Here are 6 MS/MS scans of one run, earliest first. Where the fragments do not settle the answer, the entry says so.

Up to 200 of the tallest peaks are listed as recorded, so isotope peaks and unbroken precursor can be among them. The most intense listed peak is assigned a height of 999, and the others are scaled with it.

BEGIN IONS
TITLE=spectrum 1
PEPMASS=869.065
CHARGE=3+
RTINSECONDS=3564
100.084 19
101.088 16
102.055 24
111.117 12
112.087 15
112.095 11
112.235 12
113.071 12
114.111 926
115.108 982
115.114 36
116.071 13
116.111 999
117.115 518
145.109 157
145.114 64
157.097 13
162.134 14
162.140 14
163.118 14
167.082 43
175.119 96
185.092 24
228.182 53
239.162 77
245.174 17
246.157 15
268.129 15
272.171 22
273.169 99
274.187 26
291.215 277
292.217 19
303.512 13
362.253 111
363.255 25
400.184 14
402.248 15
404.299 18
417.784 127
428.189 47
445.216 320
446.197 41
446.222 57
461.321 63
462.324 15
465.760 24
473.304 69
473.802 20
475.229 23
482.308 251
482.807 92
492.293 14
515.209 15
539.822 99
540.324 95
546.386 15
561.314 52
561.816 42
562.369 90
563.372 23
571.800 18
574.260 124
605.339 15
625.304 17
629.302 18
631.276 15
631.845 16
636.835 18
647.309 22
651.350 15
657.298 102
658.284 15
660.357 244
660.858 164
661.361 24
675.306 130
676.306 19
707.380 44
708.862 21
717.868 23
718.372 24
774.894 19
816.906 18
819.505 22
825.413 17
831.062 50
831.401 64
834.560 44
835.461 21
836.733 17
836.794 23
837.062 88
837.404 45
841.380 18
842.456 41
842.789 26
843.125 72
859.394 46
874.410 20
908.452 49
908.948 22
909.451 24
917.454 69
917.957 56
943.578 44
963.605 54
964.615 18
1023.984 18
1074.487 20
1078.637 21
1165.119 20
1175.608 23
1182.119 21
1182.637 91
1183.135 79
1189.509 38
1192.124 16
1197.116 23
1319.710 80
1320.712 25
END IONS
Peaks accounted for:
mz,ion
291.215,y1
404.299,y2
461.321,y3
562.369,y4
834.560,y5
417.784,y5^2
963.605,y6
482.308,y6^2
1078.637,y7
539.822,y7^2
273.169,b1
445.216,b3
574.260,b4
675.306,b5
859.394,b7
1074.487,b9
274.187,y1-17
473.304,y6-18^2
631.845,y9-98^2
1319.710,y10-98
660.357,y10-98^2
428.189,b3-17
657.298,b5-18
658.284,b5-17
841.380,b7-18
245.174,a1
647.309,a5
831.401,a7
157.097,PS-28 internal
167.082,PS-18 internal
185.092,PS internal
400.184,PSTN internal
402.248,EK(itraq4) internal
102.055,Imm-E
145.109,intact tag
114.111,reporter
115.108,reporter
115.114,reporter
116.111,reporter
117.115,reporter
292.217,y1 iso1
446.222,b3 iso1
462.324,y3 iso1
473.802,y6-18^2 iso1
482.807,y6^2 iso1
540.324,y7^2 iso1
563.372,y4 iso1
660.858,y10-98^2 iso1
661.361,y10-98^2 iso2
676.306,b5 iso1
964.615,y6 iso1
1320.712,y10-98 iso1
Likeliest peptide: (itraq4)-QGDETPSTNNGS(ph)DDEK(itraq4)TGLK(itraq4) - 0.90
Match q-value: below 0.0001; Residues whose order the peaks leave open: G2-D3, P6-S7, T8-N9, N10-D13

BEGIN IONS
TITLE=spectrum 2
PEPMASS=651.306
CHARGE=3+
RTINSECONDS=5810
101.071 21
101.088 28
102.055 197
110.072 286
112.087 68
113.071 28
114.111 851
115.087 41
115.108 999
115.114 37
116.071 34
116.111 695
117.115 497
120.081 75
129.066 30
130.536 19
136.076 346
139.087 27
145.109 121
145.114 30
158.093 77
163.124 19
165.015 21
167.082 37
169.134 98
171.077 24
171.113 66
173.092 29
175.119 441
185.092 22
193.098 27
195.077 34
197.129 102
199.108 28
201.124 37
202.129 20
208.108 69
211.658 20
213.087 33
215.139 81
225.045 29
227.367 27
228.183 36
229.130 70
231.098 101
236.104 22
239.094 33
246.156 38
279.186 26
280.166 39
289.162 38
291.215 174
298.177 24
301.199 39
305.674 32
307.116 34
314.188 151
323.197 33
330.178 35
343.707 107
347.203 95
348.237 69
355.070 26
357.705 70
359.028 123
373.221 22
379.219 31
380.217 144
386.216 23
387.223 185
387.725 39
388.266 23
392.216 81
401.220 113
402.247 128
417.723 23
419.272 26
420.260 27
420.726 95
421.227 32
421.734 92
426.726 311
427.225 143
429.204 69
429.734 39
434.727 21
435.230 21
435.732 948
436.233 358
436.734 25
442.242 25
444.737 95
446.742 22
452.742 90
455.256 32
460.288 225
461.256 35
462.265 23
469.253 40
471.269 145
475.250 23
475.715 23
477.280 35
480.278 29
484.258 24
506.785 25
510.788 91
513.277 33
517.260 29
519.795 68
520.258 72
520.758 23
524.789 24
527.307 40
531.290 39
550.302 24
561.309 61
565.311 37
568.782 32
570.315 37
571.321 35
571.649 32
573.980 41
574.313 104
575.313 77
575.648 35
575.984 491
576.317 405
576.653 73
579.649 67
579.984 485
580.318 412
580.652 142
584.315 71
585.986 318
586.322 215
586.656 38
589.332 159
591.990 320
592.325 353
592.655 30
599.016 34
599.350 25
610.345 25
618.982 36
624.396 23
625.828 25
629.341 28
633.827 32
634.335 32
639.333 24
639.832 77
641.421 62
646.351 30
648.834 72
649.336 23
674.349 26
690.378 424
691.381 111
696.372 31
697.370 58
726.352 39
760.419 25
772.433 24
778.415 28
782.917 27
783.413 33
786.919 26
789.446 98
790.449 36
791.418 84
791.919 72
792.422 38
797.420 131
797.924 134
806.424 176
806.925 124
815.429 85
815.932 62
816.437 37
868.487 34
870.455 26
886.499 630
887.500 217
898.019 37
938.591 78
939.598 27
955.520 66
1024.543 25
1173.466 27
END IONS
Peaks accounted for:
mz,ion
175.119,y1
246.156,y2
347.203,y3
460.288,y4
589.332,y5
690.378,y6
789.446,y7
886.499,y8
289.162,b2
402.247,b3
158.093,y1-17
229.130,y2-17
330.178,y3-17
868.487,y8-18
955.520,y9-98
471.269,b4-98
314.188,b5-98^2
357.705,b6-98^2
401.220,b7-98^2
280.166,PVT-18 internal
298.177,PVT internal
102.055,Imm-E
112.087,Imm-R-17
145.109,intact tag
114.111,reporter
115.108,reporter
115.114,reporter
116.111,reporter
117.115,reporter
691.381,y6 iso1
790.449,y7 iso1
887.500,y8 iso1
Likeliest peptide: (itraq4)-GSLS(ph)RSSS(ph)PVTELTAR - 0.75 / (itraq4)-GSLSRS(ph)SS(ph)PVTELTAR - 0.20
The site of the modification is ambiguous.

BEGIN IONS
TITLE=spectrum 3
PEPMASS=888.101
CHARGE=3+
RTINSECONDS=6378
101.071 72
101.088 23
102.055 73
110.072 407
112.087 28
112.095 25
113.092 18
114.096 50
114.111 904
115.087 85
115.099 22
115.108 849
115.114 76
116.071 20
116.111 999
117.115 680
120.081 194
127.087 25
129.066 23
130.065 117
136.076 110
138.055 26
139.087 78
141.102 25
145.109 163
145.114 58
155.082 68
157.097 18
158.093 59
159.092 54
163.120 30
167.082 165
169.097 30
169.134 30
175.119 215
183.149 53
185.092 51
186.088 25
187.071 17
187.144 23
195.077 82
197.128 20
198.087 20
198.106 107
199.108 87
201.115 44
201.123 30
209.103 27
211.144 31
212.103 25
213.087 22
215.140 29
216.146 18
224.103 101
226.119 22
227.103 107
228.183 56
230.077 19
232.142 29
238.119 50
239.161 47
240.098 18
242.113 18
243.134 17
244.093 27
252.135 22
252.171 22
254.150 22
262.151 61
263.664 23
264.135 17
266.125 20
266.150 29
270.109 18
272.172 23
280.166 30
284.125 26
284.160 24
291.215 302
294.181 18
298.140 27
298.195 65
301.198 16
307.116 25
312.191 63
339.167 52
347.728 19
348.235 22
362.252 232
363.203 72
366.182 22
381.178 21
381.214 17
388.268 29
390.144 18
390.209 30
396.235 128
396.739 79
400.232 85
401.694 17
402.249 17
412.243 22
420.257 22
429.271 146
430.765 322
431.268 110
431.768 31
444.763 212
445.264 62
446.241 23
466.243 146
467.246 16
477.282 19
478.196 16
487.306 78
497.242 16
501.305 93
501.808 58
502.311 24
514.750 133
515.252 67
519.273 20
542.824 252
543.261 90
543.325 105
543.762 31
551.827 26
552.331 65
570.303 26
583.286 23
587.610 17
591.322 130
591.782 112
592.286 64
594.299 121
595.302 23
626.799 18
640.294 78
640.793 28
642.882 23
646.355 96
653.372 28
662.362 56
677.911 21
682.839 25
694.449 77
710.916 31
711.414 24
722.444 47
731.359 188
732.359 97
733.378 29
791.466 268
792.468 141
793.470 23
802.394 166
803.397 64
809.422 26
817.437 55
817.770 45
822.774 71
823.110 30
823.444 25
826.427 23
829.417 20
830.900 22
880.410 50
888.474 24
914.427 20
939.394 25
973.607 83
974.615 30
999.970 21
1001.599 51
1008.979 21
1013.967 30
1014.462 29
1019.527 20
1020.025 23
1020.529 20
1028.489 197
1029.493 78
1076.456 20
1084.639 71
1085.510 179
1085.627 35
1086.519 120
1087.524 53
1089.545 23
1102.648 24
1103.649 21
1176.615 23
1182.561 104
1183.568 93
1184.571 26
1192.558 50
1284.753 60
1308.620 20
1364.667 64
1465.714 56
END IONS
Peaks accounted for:
mz,ion
175.119,y1
262.151,y2
466.243,y4
594.299,y5
731.359,y6
366.182,y6^2
802.394,y7
1028.489,y9
514.750,y9^2
1085.510,y10
543.261,y10^2
1182.561,y11
591.782,y11^2
429.271,b2
215.140,b2^2
263.664,b3^2
312.191,b4^2
722.444,b5
158.093,y1-17
1364.667,y13-98
682.839,y13-98^2
1465.714,y14-98
412.243,b2-17
791.466,b6-98
396.235,b6-98^2
444.763,b7-98^2
1001.599,b8-98
501.305,b8-98^2
1102.648,b9-98
551.827,b9-98^2
817.437,b14-98^2
1192.558,b20-17^2
694.449,a5
127.087,PG-28 internal
155.082,PG internal
169.134,PV-28 internal
183.149,PL-28 internal
186.088,QG internal
197.128,PV internal
199.108,PE-28 internal
209.103,AH internal
211.144,PL internal
226.119,QP internal
227.103,PE internal
252.135,PGP internal
266.125,HQ internal
284.125,GPE internal
294.181,PPV internal
298.140,PEA internal
381.178,PGPE internal
101.071,Imm-Q
102.055,Imm-E
110.072,Imm-H
112.087,Imm-R-17
120.081,Imm-F
145.109,intact tag
114.111,reporter
115.108,reporter
115.114,reporter
116.111,reporter
117.115,reporter
396.739,b6-98^2 iso1
445.264,b7-98^2 iso1
467.246,y4 iso1
501.808,b8-98^2 iso1
502.311,b8-98^2 iso2
515.252,y9^2 iso1
543.762,y10^2 iso1
592.286,y11^2 iso1
595.302,y5 iso1
732.359,y6 iso1
792.468,b6-98 iso1
793.470,b6-98 iso2
803.397,y7 iso1
1029.493,y9 iso1
1086.519,y10 iso1
1087.524,y10 iso2
1103.649,b9-98 iso1
1183.568,y11 iso1
1184.571,y11 iso2
Likeliest peptide: (itraq4)-RQPPVS(ph)PLTLS(ph)PGPEAHQGFSR - 0.90
Residues whose order the peaks leave open: R1-Q2, S6-S11, P14-E15, G19-F20

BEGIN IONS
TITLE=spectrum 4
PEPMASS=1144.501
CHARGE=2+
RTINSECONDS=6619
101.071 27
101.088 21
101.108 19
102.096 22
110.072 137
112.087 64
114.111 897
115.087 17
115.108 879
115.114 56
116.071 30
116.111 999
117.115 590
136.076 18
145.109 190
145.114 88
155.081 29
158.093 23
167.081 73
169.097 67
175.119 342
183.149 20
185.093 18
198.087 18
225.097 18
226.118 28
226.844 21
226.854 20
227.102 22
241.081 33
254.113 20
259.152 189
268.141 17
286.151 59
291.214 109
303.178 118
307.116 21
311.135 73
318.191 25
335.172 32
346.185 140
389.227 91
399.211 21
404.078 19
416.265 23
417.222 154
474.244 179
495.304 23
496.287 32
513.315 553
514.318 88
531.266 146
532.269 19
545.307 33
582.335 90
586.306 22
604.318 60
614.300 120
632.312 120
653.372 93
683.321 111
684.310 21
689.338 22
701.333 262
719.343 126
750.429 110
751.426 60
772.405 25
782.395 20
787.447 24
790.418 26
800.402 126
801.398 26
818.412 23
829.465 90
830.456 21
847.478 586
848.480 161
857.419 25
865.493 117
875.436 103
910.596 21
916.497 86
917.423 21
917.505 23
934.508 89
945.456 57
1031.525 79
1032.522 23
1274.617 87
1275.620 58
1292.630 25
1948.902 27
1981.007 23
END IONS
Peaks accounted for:
mz,ion
175.119,y1
303.178,y2
416.265,y3
513.315,y4
945.456,y8
259.152,b1
346.185,b2
417.222,b3
474.244,b4
531.266,b5
632.312,b6
719.343,b7
818.412,b8
875.436,b9
158.093,y1-17
286.151,y2-17
495.304,y4-18
496.287,y4-17
582.335,y5-98
653.372,y6-98
750.429,y7-98
847.478,y8-98
399.211,b3-18
614.300,b6-18
701.333,b7-18
800.402,b8-18
857.419,b9-18
318.191,a2
389.227,a3
604.318,a6
790.418,a8
169.097,PA internal
101.071,Imm-Q
112.087,Imm-R-17
145.109,intact tag
114.111,reporter
115.108,reporter
115.114,reporter
116.111,reporter
117.115,reporter
514.318,y4 iso1
532.269,b5 iso1
751.426,y7-98 iso1
801.398,b8-18 iso1
848.480,y8-98 iso1
Likeliest peptide: (itraq4)-NSAGGTSVGWDS(ph)PPAS(ph)PLQR - 0.95
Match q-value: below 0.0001; Residues whose order the peaks leave open: W10-S12, P13-S16

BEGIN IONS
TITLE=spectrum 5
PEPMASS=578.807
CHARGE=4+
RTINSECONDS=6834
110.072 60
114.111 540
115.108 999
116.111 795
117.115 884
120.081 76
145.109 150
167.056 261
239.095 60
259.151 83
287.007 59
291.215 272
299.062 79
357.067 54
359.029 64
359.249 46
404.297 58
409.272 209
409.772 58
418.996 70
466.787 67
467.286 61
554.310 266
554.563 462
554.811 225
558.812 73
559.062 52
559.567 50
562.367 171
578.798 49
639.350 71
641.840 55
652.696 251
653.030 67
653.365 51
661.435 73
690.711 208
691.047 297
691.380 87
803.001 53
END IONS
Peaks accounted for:
mz,ion
291.215,y1
404.297,y2
562.367,y4
661.435,y5
409.272,y6^2
466.787,y7^2
259.151,b1
639.350,y10-98^2
641.840,b9-98^2
554.310,precursor-98^4
120.081,Imm-F
145.109,intact tag
114.111,reporter
115.108,reporter
116.111,reporter
117.115,reporter
409.772,y6^2 iso1
467.286,y7^2 iso1
554.563,precursor-98^4 iso1
554.811,precursor-98^4 iso2
Likeliest peptide: (itraq4)-NSATFK(itraq4)S(ph)FEDRVGTIK(itraq4) - 0.45 / (itraq4)-NS(ph)ATFK(itraq4)SFEDRVGTIK(itraq4) - 0.40 / (itraq4)-NSAT(ph)FK(itraq4)SFEDRVGTIK(itraq4) - 0.15
The site of the modification is ambiguous.

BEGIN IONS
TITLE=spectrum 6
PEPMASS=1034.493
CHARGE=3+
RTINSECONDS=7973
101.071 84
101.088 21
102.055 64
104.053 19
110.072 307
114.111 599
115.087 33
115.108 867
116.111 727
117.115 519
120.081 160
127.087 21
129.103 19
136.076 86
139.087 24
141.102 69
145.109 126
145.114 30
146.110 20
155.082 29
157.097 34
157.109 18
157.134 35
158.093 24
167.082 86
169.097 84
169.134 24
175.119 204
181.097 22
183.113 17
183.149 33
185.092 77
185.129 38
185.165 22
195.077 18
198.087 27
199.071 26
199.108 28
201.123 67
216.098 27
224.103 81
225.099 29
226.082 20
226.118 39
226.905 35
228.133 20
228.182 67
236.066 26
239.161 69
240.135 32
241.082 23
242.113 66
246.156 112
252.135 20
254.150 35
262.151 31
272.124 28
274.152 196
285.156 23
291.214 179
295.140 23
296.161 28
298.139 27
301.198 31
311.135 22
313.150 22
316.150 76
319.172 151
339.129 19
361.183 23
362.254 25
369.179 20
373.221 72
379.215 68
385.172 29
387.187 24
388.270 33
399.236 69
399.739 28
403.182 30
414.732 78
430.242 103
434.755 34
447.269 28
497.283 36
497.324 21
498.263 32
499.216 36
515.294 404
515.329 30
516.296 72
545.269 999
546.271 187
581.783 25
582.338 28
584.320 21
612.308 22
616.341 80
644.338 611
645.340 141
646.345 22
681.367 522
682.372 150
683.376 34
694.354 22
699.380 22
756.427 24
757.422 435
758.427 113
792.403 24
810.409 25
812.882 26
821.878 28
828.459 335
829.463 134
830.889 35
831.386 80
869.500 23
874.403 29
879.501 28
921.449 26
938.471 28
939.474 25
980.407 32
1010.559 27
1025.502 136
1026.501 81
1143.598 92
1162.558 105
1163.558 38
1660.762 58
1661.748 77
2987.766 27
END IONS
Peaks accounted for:
mz,ion
175.119,y1
262.151,y2
319.172,y3
515.294,y5
274.152,b1
373.221,b2
430.242,b3
545.269,b4
644.338,b5
757.422,b6
828.459,b7
1143.598,b10
157.109,y1-18
158.093,y1-17
497.283,y5-18
498.263,y5-17
584.320,y6-98
681.367,y7-98
810.409,y8-98
938.471,y9-98
1025.502,y10-98
1162.558,y11-98
581.783,y11-98^2
1660.762,y17-98
830.889,y17-98^2
874.403,y18-98^2
1010.559,b9-18
246.156,a1
616.341,a5
129.103,VG-28 internal
157.097,VG internal
157.134,IA-28 internal
167.082,SP-18 internal
183.113,LS-18 internal
185.092,SP internal
185.129,IA internal
198.087,SQ-18 internal
201.123,LS internal
216.098,SQ internal
224.103,PSG-18 internal
225.099,HS internal
242.113,PSG internal
254.150,PVG internal
272.124,VGD internal
298.139,LSD-18 internal
313.150,PSGA internal
316.150,LSD internal
387.187,ALSD internal
403.182,SDIS internal
499.216,PSGAAD internal
101.071,Imm-Q
102.055,Imm-E
110.072,Imm-H
145.109,intact tag
114.111,reporter
115.108,reporter
116.111,reporter
117.115,reporter
516.296,y5 iso1
546.271,b4 iso1
645.340,b5 iso1
646.345,b5 iso2
682.372,y7-98 iso1
683.376,y7-98 iso2
758.427,b6 iso1
829.463,b7 iso1
939.474,y9-98 iso1
1026.501,y10-98 iso1
1163.558,y11-98 iso1
Likeliest peptide: (itraq4)-EVGDVIALSDISPSGAADHSQEPS(ph)PVGSR - 0.99
Residues whose order the peaks leave open: L8-D10, I11-S24, P25-V26

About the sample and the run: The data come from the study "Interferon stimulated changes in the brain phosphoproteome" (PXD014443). Source organism: Mus musculus. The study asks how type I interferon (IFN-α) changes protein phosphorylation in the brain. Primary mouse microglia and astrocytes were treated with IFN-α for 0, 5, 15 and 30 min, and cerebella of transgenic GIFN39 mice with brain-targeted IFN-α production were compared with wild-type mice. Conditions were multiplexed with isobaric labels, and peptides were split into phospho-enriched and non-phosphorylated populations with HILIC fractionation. Experimental condition: material: primary astrocytes; extract: singly phosphorylated peptides; fraction: 2. The enzyme used for digestion was trypsin. Data were collected on Q Exactive.